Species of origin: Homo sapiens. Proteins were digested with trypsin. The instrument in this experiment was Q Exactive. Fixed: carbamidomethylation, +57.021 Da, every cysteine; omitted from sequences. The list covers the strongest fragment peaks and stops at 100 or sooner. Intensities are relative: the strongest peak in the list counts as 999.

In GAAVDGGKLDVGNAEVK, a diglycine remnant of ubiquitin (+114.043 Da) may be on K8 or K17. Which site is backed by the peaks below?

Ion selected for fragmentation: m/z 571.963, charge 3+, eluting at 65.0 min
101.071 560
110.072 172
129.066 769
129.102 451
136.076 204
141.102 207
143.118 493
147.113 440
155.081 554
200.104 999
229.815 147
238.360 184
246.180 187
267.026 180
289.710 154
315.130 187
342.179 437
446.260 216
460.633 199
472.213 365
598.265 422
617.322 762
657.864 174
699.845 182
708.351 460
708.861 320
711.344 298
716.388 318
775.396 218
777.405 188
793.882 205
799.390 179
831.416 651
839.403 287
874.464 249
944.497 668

The modified residue is K8: GAAVDGGK(gg)LDVGNAEVK. K8, not K17, is consistent with y6 at 617.322, y8 at 831.416 and y9 at 944.497.

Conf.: 99%
Fragment matches: 200.104 = b3 | 129.066 = b2 | 617.322 = y6 | 944.497 = y9 | 831.416 = y8 | 101.071 = a2 | 708.351 = y13^2 | 129.102 = y1-H2O | 147.113 = y1 | 472.213 = internal-DGGK(gg) | 716.388 = y7 | 446.260 = y4 | 246.180 = y2 | 315.130 = internal-NAE | 699.845 = y13-NH3^2